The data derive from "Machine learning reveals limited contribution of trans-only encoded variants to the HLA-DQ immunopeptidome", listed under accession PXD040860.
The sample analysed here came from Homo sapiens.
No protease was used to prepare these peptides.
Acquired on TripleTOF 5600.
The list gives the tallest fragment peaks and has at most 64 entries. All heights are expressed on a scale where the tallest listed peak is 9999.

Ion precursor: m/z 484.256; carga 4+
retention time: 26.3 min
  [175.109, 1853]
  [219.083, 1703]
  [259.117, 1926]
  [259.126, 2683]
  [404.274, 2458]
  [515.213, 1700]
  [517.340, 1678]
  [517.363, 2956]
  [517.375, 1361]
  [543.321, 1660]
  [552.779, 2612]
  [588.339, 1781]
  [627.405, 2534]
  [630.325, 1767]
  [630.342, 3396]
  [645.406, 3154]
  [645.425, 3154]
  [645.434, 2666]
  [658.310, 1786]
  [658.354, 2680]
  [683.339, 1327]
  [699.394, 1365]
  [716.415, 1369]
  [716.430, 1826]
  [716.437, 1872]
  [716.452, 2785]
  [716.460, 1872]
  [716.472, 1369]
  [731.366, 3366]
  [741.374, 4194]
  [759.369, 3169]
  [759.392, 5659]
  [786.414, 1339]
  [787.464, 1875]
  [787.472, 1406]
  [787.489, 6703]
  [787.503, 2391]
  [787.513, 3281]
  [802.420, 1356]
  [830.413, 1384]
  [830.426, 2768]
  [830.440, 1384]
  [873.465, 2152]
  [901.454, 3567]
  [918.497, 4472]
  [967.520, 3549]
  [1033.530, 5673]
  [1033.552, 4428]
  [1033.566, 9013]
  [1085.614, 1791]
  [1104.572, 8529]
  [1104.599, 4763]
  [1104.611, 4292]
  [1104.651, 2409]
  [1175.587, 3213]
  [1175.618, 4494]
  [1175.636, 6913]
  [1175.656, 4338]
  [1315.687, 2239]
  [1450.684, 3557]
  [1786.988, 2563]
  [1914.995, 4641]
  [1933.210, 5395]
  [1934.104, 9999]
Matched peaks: y3 at 404.27 | y4 at 517.34 | y5 at 645.41 | y6 at 716.44 | y7 at 787.47 | y8 at 918.50 | y9 at 1033.55 | y10 at 1104.57 | y10(2+) at 552.78 | y11 at 1175.62 | b5 at 658.31 | b6 at 759.37 | b7 at 830.41 | b8 at 901.45 | y5-H2O at 627.41 | y6-NH3 at 699.39 | y12-NH3(2+) at 630.33 | b6-H2O at 741.37 | a7 at 802.42
Proposed peptide: DLRSWTAADMAAQITKR (high)
Calculated monoisotopic mass: 1932.9840 Da
Cleavages seen: 10 of 16
Order not fixed by the main ion series: D1-W5, T15-R17